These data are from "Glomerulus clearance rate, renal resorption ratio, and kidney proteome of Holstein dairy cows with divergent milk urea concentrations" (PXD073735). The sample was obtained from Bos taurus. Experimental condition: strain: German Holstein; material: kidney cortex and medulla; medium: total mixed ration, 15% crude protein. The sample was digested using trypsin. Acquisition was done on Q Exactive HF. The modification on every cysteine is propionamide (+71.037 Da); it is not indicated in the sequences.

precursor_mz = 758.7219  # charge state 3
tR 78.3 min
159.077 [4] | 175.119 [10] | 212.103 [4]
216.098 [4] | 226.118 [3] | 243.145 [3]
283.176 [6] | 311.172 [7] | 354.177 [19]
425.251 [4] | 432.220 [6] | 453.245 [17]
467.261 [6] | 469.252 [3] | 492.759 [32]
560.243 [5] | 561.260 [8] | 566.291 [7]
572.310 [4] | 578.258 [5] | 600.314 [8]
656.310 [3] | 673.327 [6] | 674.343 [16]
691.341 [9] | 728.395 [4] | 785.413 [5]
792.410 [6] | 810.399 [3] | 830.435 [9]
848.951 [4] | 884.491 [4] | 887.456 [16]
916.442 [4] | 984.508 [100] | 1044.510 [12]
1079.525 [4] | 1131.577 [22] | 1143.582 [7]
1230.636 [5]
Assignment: SASQGFLPGAQVFPGGVLEAADR (prob. 0.99)
Theoretical neutral mass: 2273.1440 Da; Error: -0.1 ppm; Backbone bonds with an ion: 13 of 22; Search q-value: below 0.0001; Source protein: Acyl-coenzyme A diphosphatase NUDT19 (NUDT19, A0A3Q1M899); Position in protein: 50-72; Protein's organism: Bos taurus; Stretches of unproven order: S1-A2, S3-F6, P8-A10, G16-V17, A20-D22
Explained peaks:
159.077 [4] "b2" | 175.119 [10] "y1" | 212.103 [4] "internal PGG"
216.098 [4] "internal SQ" | 226.118 [3] "internal PGA" | 243.145 [3] "unassigned"
283.176 [6] "unassigned" | 311.172 [7] "internal PGGV" | 354.177 [19] "internal PGAQ"
425.251 [4] "unassigned" | 432.220 [6] "y4" | 453.245 [17] "internal PGAQV"
467.261 [6] "unassigned" | 469.252 [3] "unassigned" | 492.759 [32] "y10^2"
560.243 [5] "b6-H2O" | 561.260 [8] "y5" | 566.291 [7] "y11^2"
572.310 [4] "unassigned" | 578.258 [5] "b6" | 600.314 [8] "internal PGAQVF"
656.310 [3] "unassigned" | 673.327 [6] "b7-H2O" | 674.343 [16] "y6"
691.341 [9] "b7" | 728.395 [4] "unassigned" | 785.413 [5] "unassigned"
792.410 [6] "y16^2" | 810.399 [3] "unassigned" | 830.435 [9] "y8"
848.951 [4] "y17^2" | 884.491 [4] "unassigned" | 887.456 [16] "y9"
916.442 [4] "b10" | 984.508 [100] "y10" | 1044.510 [12] "b11"
1079.525 [4] "unassigned" | 1131.577 [22] "y11" | 1143.582 [7] "b12"
1230.636 [5] "y12"